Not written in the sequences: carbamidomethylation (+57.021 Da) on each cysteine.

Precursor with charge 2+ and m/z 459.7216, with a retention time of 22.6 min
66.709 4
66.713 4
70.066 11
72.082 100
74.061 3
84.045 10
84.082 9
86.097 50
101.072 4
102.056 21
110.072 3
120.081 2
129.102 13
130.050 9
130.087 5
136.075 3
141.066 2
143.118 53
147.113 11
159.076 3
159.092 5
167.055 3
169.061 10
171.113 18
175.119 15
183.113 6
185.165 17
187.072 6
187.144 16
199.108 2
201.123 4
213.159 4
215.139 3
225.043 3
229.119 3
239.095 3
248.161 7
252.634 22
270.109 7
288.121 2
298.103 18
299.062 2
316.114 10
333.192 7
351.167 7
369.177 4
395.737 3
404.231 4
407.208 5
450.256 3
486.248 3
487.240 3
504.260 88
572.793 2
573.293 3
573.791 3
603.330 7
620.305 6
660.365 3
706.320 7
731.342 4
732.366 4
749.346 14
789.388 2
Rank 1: EGEVPTMR [confident]
Chemical formula: C37H63N11O14S
Explained intensity: 53%
Cleavages seen: 6 of 7
Taxon: Paracoccus denitrificans
Identified fragments:
ion	m/z
imm. P	70.066
imm. V	72.082
imm. T	74.061
imm. E-18	84.045
a1	102.056
a2	159.076
b2-18	169.061
PT-28 internal	171.113
y1	175.119
b2	187.072
PT internal	199.108
EV-28 internal	201.123
EV internal	229.119
y4^2+	252.634
a3	288.121
b3-18	298.103
b3	316.114
y3	407.208
y4-18	486.248
y4	504.260
y5	603.330
y6	732.366
y7	789.388

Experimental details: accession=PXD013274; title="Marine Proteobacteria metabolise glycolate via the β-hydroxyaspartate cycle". Species sampled: Paracoccus denitrificans PD1222. Sample conditions: strain: PD1222; material: cells; time: mid-exponential phase; extract: SDS lysate, tryptic peptides (SP3). The digesting enzyme was trypsin. Instrument: Q Exactive.